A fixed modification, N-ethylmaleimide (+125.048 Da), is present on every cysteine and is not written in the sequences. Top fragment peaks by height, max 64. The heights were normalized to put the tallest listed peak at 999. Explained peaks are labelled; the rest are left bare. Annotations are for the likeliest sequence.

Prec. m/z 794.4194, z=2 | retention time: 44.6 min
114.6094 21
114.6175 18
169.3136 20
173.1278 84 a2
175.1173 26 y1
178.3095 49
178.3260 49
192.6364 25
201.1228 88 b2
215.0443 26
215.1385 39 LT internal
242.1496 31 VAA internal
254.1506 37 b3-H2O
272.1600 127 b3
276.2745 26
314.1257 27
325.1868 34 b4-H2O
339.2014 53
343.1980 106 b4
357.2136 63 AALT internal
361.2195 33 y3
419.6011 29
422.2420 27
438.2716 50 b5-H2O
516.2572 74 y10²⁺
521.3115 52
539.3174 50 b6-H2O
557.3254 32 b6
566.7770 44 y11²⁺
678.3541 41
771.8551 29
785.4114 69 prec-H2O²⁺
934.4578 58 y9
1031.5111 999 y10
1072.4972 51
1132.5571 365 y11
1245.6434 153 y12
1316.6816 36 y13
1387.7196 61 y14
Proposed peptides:
1. TVAALTPSTAQADVSR [0.99]
Mods: none; Chemical formula: C66H114N20O25; Monoisotopic mass: 1586.8264 Da; Error: -1.4 ppm; Explained intensity: 83%; Bonds covered: 8 of 15; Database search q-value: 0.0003; Source protein: BY PROTMAP: gi|472587693|gb|EMS25189.1| DNA polymerase phi subunit [Rhodosporidium toruloides NP11] gi|647398750|emb|CDR42965.1| RHTO0S07e05952g1_1 [Rhodosporidium toruloides] (FGENESH: predicted gene_7.177, A0A0K3CL55); Position in protein: 987-1002; Protein's organism: Rhodotorula toruloides; Precursor neutral mass: 1586.824 Da

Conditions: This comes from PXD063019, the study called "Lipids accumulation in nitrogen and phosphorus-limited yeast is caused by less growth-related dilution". Organisms in this study: Yarrowia lipolytica and Rhodotorula toruloides. The sample: strain: IFO0880; material: cells; method: label-free data-dependent acquisition, Orbitrap Fusion Lumos. The protein sample was treated with trypsin for digestion. Dissociation method: HCD.